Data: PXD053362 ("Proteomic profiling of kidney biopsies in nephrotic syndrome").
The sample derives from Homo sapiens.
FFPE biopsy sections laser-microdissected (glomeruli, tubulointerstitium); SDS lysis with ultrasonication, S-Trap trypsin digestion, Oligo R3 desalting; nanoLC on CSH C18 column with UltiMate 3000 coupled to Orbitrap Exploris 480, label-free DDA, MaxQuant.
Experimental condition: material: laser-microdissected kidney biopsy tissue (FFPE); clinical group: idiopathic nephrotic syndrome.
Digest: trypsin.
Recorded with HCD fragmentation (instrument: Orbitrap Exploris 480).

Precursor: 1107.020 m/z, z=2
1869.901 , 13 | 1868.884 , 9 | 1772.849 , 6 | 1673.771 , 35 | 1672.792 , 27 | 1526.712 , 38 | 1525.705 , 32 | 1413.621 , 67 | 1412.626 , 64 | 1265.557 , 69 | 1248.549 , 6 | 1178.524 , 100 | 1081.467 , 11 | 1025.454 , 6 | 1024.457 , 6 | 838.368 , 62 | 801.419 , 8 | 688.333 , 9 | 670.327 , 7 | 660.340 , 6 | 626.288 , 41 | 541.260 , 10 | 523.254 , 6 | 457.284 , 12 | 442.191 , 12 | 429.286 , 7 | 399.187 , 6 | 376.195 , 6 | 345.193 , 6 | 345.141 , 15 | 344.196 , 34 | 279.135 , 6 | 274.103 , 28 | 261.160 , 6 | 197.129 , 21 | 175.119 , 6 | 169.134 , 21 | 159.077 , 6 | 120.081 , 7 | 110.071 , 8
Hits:
  TGDAPVFLFSPGWPDSYSNR | very high
Modified residues: none
Theoretical neutral mass: 2212.0225 Da
Explained intensity: 91%
Bond coverage: 15 of 19
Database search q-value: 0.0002
Protein: Cubilin (CUBN, O60494)
Position in protein: 1984-2003
Species: Homo sapiens
Annotated peaks: Imm-F = 120.08, b2 = 159.08, int(PV-CO) = 169.13, y1 = 175.12, int(PV) = 197.13, int(FL) = 261.16, b3 = 274.10, int(PVF) = 344.20, b4 = 345.14, y3 = 376.20, b5 = 442.19, int(PVFL) = 457.28, b6-H2O = 523.25, b6 = 541.26, y5 = 626.29, a7 = 660.34, b7-H2O = 670.33, b7 = 688.33, b8 = 801.42, y7 = 838.37, y8 = 1024.46, y8 13C = 1025.45, y9 = 1081.47, y10 = 1178.52, y11-NH3 = 1248.55, y11 = 1265.56, y12 = 1412.63, y12 13C = 1413.62, y13 = 1525.71, y13 13C = 1526.71, y14 = 1672.79, y16 = 1868.88, y16 13C = 1869.90